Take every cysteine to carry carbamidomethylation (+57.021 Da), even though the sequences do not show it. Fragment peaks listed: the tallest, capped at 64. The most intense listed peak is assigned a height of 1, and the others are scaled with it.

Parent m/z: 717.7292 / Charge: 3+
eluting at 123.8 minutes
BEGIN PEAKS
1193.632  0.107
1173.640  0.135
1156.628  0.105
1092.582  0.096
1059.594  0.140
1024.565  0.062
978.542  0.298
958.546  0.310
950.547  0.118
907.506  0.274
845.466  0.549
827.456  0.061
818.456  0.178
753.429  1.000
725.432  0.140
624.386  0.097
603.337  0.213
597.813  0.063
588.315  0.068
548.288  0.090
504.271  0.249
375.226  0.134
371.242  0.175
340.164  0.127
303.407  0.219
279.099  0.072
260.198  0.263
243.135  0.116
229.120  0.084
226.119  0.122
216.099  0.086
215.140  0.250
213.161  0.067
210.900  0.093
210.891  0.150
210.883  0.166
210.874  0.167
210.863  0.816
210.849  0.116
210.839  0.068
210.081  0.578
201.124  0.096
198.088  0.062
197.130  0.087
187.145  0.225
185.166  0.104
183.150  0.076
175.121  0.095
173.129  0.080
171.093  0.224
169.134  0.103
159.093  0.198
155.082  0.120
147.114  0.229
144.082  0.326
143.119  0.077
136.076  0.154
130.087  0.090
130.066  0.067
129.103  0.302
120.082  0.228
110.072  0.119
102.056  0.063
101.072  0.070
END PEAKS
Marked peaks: 147.114 [y1], 260.198 [y2], 375.226 [y3], 504.271 [y4], 603.337 [y5], 845.466 [y7], 958.546 [y8], 1059.594 [y9], 1173.640 [y10], 215.140 [b2], 371.242 [b3], 624.386 [b6], 753.429 [b7], 907.506 [b9], 978.542 [b10], 1092.582 [b11], 1193.632 [b12], 129.103 [y1-H2O], 130.087 [y1-NH3], 827.456 [y7-H2O], 1156.628 [y10-NH3], 197.130 [b2-H2O], 588.315 [b12-H2O^2+], 187.145 [a2], 725.432 [a7], 950.547 [a10], 155.082 [internal-PG], 185.166 [internal-LV-CO], 198.088 [internal-NT-H2O], 201.124 [internal-VE-CO], 213.161 [internal-LV], 216.099 [internal-NT], 226.119 [internal-PGA], 229.120 [internal-VE], 243.135 [internal-LE], 340.164 [internal-PGAN], 102.056 [immonium E]
Candidates, best first:
  TIRPVGEPGANTLELVEDLK: high
Modified residues: none
Molecular formula: C94H159N25O32
Matched intensity: 59%
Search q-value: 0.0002
Source protein: Protoporphyrinogen oxidase (Ppox, Q9U8D0)
Position in protein: 58-77
Observed mass: 2150.166 Da

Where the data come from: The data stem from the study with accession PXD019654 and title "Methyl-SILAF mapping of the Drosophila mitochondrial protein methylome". Organism(s): Drosophila melanogaster. Proteolytic enzyme: trypsin. Peptides were fragmented with HCD.